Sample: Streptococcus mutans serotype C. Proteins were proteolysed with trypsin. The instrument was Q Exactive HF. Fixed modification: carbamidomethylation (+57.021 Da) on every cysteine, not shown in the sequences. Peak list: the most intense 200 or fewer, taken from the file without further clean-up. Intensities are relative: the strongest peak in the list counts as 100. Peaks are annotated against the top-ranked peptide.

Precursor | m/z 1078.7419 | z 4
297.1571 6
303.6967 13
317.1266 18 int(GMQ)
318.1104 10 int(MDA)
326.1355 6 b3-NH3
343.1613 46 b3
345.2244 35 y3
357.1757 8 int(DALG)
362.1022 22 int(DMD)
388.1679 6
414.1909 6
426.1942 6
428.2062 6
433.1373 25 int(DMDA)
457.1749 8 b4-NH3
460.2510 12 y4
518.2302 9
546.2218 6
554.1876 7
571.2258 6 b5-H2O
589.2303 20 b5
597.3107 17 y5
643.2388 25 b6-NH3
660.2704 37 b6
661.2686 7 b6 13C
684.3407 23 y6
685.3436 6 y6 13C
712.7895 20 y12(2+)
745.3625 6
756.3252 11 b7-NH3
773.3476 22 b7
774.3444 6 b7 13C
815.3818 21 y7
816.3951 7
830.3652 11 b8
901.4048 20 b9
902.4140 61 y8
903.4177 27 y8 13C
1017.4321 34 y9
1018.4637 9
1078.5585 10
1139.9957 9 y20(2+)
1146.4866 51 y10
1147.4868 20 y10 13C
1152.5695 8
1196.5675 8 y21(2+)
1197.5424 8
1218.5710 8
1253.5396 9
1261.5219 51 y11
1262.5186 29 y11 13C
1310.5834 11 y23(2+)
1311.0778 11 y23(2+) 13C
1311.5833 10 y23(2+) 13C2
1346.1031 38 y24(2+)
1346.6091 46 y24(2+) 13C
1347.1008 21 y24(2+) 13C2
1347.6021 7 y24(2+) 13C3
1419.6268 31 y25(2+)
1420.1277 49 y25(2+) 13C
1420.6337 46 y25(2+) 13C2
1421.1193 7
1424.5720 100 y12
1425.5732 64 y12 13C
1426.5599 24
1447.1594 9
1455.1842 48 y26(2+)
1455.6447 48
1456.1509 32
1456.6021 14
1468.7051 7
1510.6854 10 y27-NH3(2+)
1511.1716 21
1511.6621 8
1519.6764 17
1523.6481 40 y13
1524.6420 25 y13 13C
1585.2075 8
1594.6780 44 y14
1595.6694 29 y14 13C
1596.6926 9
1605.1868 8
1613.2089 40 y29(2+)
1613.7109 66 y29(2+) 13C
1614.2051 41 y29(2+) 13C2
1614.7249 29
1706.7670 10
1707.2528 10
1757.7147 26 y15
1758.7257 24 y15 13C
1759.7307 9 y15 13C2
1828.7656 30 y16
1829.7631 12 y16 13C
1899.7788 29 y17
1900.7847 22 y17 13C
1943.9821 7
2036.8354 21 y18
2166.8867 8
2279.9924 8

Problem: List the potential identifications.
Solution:
#1 NLDMDALGASVGMQAFANNIIEHAAYAVYDEDSMSHDVAR (prob. 99%)

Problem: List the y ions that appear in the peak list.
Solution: y3, y4, y5, y6, y7, y8, y9, y10, y11, y12, y13, y14, y15, y16, y17, y18, y20, y21, y23, y24, y25, y26 and y29.

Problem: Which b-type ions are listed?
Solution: b3, b5, b6, b7, b8 and b9.